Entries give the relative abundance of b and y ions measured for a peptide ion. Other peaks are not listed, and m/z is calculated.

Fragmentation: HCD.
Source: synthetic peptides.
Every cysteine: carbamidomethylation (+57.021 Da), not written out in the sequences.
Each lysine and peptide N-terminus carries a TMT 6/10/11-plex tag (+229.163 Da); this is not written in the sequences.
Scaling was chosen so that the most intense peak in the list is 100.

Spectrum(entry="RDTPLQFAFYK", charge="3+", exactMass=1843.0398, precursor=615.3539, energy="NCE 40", mz_values=np.array([193.639, 251.153, 301.677, 350.203, 376.276, 386.271, 406.745, 470.774, 501.298, 539.339, 544.309, 579.827, 602.346, 653.361, 686.407, 699.399, 757.445, 812.483, 904.513, 940.541, 1032.572, 1087.610, 1145.656, 1158.647, 1242.708, 1305.715]), intensity_values=np.array([2.0, 20.0, 9.0, 5.0, 67.0, 6.0, 23.0, 100.0, 12.0, 80.0, 31.0, 21.0, 5.0, 2.0, 64.0, 3.0, 48.0, 25.0, 24.0, 29.0, 5.0, 5.0, 1.0, 6.0, 1.0, 2.0]), ann=["b1^2", "b2^2", "b3^2", "b4^2", "y1", "b1", "b5^2", "b6^2", "b2", "y2", "b7^2", "b8^2", "b3", "b9^2", "y3", "b4", "y4", "b5", "y5", "b6", "y6", "b7", "y7", "b8", "y8", "b9"])

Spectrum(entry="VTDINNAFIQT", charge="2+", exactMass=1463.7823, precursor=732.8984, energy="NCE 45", mz_values=np.array([120.066, 248.124, 329.239, 430.286, 545.313, 658.397, 772.440, 886.483, 957.520]), intensity_values=np.array([8.0, 2.0, 20.0, 10.0, 100.0, 23.0, 39.0, 19.0, 6.0]), ann=["y1", "y2", "b1", "b2", "b3", "b4", "b5", "b6", "b7"])

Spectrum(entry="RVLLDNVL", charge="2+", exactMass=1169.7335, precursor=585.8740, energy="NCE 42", mz_values=np.array([132.102, 231.170, 356.258, 386.271, 413.771, 470.793, 485.340, 520.327, 598.424, 711.508, 785.477, 826.535, 940.578]), intensity_values=np.array([16.0, 10.0, 7.0, 16.0, 100.0, 27.0, 4.0, 2.0, 6.0, 5.0, 2.0, 22.0, 14.0]), ann=["y1", "y2", "b4^2", "b1", "b5^2", "b6^2", "b2", "b7^2", "b3", "b4", "y7", "b5", "b6"])

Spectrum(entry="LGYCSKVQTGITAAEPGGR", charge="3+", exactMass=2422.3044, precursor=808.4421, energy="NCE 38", mz_values=np.array([175.119, 343.254, 386.215, 400.276, 515.257, 563.339, 584.333, 586.294, 633.868, 657.331, 697.897, 723.370, 748.421, 758.379, 776.932, 833.474, 850.978, 883.997, 919.516, 928.485, 955.034, 1019.556, 1029.532, 1041.036, 1157.591]), intensity_values=np.array([15.0, 18.0, 100.0, 11.0, 6.0, 7.0, 21.0, 6.0, 20.0, 5.0, 18.0, 6.0, 11.0, 12.0, 33.0, 14.0, 6.0, 16.0, 11.0, 13.0, 9.0, 12.0, 14.0, 18.0, 11.0]), ann=["y1", "b1", "y4", "b2", "y5", "b3", "b6^2", "y6", "b7^2", "y7", "b8^2", "b4", "b9^2", "y8", "b10^2", "b11^2", "y15^2", "b12^2", "b13^2", "y10", "b14^2", "b15^2", "y11", "y18^2", "y12"])

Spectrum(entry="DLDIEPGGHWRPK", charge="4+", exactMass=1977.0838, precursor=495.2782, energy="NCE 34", mz_values=np.array([345.197, 376.276, 388.559, 408.258, 458.281, 473.328, 476.788, 505.298, 533.809, 573.308, 582.335, 646.857, 686.392, 815.435]), intensity_values=np.array([2.0, 2.0, 24.0, 3.0, 4.0, 5.0, 2.0, 5.0, 21.0, 61.0, 100.0, 5.0, 26.0, 10.0]), ann=["b1", "y1", "y8^3", "y4^2", "b2", "y2", "y5^2", "y6^2", "y7^2", "b3", "y8^2", "y9^2", "b4", "b5"])

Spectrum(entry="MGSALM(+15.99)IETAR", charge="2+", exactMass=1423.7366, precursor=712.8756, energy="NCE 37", mz_values=np.array([175.119, 246.156, 347.204, 361.211, 418.232, 476.246, 504.263, 505.264, 576.301, 589.330, 689.385, 736.366, 836.421, 920.487, 949.505, 1007.519, 1064.541, 1078.547, 1179.595, 1250.632]), intensity_values=np.array([100.0, 22.0, 63.0, 49.0, 19.0, 11.0, 2.0, 34.0, 76.0, 19.0, 100.0, 2.0, 33.0, 2.0, 7.0, 1.0, 8.0, 6.0, 3.0, 5.0]), ann=["y1", "y2", "y3", "b1", "b2", "y4", "y9^2", "b3", "b4", "y5", "b5", "y6", "b6", "y8", "b7", "y9", "y10", "b8", "b9", "b10"])

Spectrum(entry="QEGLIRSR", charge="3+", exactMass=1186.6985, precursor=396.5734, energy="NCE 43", mz_values=np.array([175.119, 262.151, 351.224, 358.229, 415.746, 487.271, 544.293, 657.377, 770.461, 830.484]), intensity_values=np.array([100.0, 40.0, 32.0, 87.0, 16.0, 48.0, 94.0, 17.0, 9.0, 6.0]), ann=["y1", "y2", "y6^2", "b1", "y7^2", "b2", "b3", "b4", "b5", "y7"])

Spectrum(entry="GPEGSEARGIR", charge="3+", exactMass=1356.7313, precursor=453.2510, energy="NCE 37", mz_values=np.array([175.119, 251.166, 286.685, 287.192, 288.203, 345.224, 351.206, 384.244, 394.722, 423.233, 487.754, 507.264, 513.287, 535.775, 536.281, 570.308, 572.363, 592.317, 657.341, 786.383, 845.459, 857.420, 974.501]), intensity_values=np.array([53.0, 2.0, 100.0, 59.0, 5.0, 24.0, 2.0, 4.0, 2.0, 33.0, 2.0, 5.0, 29.0, 11.0, 25.0, 33.0, 3.0, 22.0, 21.0, 23.0, 4.0, 3.0, 1.0]), ann=["y1", "y4^2", "y5^2", "b1", "y2", "y3", "y6^2", "b2", "y7^2", "y8^2", "y9^2", "b8^2", "b3", "b9^2", "y10^2", "b4", "y5", "b10^2", "b5", "b6", "y8", "b7", "y9"])

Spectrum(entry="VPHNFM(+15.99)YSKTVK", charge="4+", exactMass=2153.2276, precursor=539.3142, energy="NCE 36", mz_values=np.array([282.179, 329.239, 339.200, 376.276, 412.734, 426.291, 467.328, 475.344, 486.252, 510.845, 531.302, 563.350, 576.392, 592.376, 609.339, 665.894, 677.393, 739.428, 796.450, 824.462]), intensity_values=np.array([67.1, 60.7, 100.0, 38.0, 26.6, 25.3, 15.2, 11.4, 13.9, 48.1, 3.8, 41.8, 19.0, 89.9, 5.1, 24.0, 8.9, 16.5, 7.6, 2.5]), ann=["b3^2", "b1", "b4^2", "y1", "b5^2", "b2", "y4^2", "y2", "b6^2", "y5^2", "y9^3", "b3", "y3", "y6^2", "y11^3", "y7^2", "b4", "y8^2", "y9^2", "b5"])

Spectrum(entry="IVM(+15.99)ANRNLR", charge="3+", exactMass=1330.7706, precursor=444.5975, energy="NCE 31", mz_values=np.array([175.119, 279.677, 288.203, 336.699, 343.254, 372.217, 402.246, 442.323, 465.773, 495.269, 522.795, 558.347, 579.337, 589.358, 660.395]), intensity_values=np.array([100.0, 5.4, 13.5, 8.1, 45.9, 16.2, 27.0, 86.5, 10.8, 10.8, 27.0, 5.4, 27.0, 35.1, 5.4]), ann=["y1", "y4^2", "y2", "y5^2", "b1", "y6^2", "y3", "b2", "b6^2", "y8^2", "b7^2", "y4", "b8^2", "b3", "b4"])

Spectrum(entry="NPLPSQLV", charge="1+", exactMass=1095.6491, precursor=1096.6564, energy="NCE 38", mz_values=np.array([118.086, 231.170, 344.213, 359.229, 441.266, 543.314, 554.350, 651.403, 656.398, 738.435, 753.451, 866.493, 979.577]), intensity_values=np.array([1.0, 2.0, 100.0, 1.0, 65.0, 10.0, 51.0, 1.0, 1.0, 4.0, 2.0, 5.0, 1.0]), ann=["y1", "y2", "b1", "y3", "b2", "y5", "b3", "b4", "y6", "b5", "y7", "b6", "b7"])

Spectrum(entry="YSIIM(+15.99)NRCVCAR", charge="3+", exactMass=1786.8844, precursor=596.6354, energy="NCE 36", mz_values=np.array([175.119, 246.156, 393.234, 406.187, 468.219, 480.266, 505.255, 593.350, 665.286, 706.434, 771.875]), intensity_values=np.array([58.3, 8.3, 16.7, 25.0, 16.7, 50.0, 25.0, 100.0, 41.7, 50.0, 8.3]), ann=["y1", "y2", "b1", "y3", "y7^2", "b2", "y4", "b3", "y5", "b4", "b10^2"])